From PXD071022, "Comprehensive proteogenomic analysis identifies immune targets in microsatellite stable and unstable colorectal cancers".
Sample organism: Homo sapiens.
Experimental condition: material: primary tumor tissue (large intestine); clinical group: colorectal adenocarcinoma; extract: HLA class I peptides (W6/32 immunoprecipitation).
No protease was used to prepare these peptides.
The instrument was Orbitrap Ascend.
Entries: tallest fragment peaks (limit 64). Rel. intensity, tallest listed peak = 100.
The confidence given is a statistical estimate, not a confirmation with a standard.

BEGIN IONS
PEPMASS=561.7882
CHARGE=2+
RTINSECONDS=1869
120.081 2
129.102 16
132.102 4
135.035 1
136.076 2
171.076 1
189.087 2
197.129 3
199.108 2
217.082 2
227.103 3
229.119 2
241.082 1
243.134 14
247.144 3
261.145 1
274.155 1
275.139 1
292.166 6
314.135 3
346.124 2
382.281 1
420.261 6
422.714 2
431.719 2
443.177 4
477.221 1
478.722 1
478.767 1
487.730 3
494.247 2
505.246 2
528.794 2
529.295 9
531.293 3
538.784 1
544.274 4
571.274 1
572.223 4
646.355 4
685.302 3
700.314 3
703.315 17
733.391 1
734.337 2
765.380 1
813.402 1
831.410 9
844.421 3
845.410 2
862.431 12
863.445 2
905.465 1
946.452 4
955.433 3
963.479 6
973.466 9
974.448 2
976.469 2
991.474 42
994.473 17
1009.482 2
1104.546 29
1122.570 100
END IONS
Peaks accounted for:
1122.570	precursor
991.474	b8
703.315	y6
994.473	y8
243.134	y2-H2O
862.431	b7
973.466	b8-H2O
831.410	y7
963.479	a8
420.261	b3
292.166	b2
646.355	b5
443.177	internal-PESE
572.223	internal-PESEE
132.102	y1
487.730	b8-NH3²⁺
227.103	internal-PE
844.421	b7-H2O
314.135	internal-PES
685.302	y6-H2O
346.124	internal-ESE
217.082	internal-ES
845.410	b7-NH3
422.714	b7-H2O²⁺
199.108	internal-PE-CO
974.448	b8-NH3
431.719	b7²⁺
136.076	immonium Y
189.087	internal-ES-CO
976.469	y8-H2O
261.145	y2
274.155	b2-H2O
477.221	y4
813.402	y7-H2O
275.139	b2-NH3
733.391	b6
Match: KYKPESEEL
ID confidence: near certain
Runners-up: none in contention
Theoretical neutral mass: 1121.5605 Da
Bonds covered: 7 of 8
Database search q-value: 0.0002
Source protein: Protein disulfide-isomerase (P4HB, P07237)
Residues: 326-334
Species: Homo sapiens